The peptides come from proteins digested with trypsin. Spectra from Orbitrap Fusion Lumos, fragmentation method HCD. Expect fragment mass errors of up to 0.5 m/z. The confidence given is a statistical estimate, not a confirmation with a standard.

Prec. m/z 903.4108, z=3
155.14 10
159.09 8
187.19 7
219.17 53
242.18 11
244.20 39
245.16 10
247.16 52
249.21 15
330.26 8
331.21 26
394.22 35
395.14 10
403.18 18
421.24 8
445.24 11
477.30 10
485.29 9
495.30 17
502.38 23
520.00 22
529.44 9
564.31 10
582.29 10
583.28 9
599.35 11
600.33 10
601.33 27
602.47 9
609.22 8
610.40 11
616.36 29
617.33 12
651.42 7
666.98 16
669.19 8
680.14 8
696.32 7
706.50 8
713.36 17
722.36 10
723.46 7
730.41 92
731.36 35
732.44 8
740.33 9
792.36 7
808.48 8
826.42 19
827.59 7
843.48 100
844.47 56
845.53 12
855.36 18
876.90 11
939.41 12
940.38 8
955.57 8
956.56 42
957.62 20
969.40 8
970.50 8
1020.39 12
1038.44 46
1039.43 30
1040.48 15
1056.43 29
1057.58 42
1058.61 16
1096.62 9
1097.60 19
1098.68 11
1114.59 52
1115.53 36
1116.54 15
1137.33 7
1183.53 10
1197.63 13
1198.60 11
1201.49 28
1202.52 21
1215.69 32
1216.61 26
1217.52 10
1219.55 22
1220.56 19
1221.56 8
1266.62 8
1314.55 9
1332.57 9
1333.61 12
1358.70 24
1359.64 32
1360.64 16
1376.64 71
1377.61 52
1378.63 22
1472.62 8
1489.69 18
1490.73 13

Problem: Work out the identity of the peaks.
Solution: y(2) +PK = 244.20, y(3) +S = 331.21, y(4) +N = 445.24, y(5) +G = 502.38, y(6) +N = 616.36, y(7) +N = 730.41, y(8) +L = 843.48, y(9) +L = 956.56, y(10) +T = 1057.58, y(10)(2+) = 529.44, y(11) +G = 1114.59, y(12) +T = 1215.69, y(13) +C[+58.0055] = 1376.64, y(14) +I = 1489.69, y(20)(2+) = 1020.39, b(2) +M[+15.9949]V = 247.16, b(3) +F = 394.22, b(4) +T = 495.30, b(5) +S = 582.29, b(6) +S = 669.19, b(7) +A = 740.33, b(8) +D = 855.36, b(10) +GG = 969.40, b(11) +S = 1056.43, b(12) +Y = 1219.55, b(13) +I = 1332.57, b(13)(2+) = 666.98, b(17)(2+) = 876.90, y(6)-NH3 = 599.35, y(7)-NH3 = 713.36, y(11)-H2O = 1096.62, y(11)-NH3 = 1097.60, y(12)-H2O = 1197.63, y(13)-H2O = 1358.70, b(4)-H2O = 477.30, b(5)-H2O = 564.31, b(6)-H2O = 651.42, b(7)-H2O = 722.36, b(12)-H2O = 1201.49, a(2) = 219.17, y(5)-NH3 or b(10)(2+) = 485.29, b(16)(2+) or y(8)-NH3 = 826.42, b(3) iso1 = 395.14, y(6) iso1 = 617.33, y(7) iso1 = 731.36, y(8) iso1 = 844.47, y(9) iso1 = 957.62, y(10) iso1 = 1058.61, y(11)-NH3 iso1 = 1098.68, y(11) iso1 = 1115.53, b(12)-H2O iso1 = 1202.52, y(12) iso1 = 1216.61, b(12) iso1 = 1220.56, y(13) iso1 = 1377.61, y(14) iso1 = 1490.73

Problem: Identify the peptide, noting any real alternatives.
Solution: M[+15.9949]VFTSSADGGSYIC[+58.0055]TGTLLNNGNSPK 0.99

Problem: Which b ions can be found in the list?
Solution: b2, b3, b4, b5, b6, b7, b8, b10, b11, b12, b13 and b17.

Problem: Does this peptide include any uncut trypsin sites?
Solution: No.

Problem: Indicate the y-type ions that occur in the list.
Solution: y2, y3, y4, y5, y6, y7, y8, y9, y10, y11, y12, y13, y14 and y20.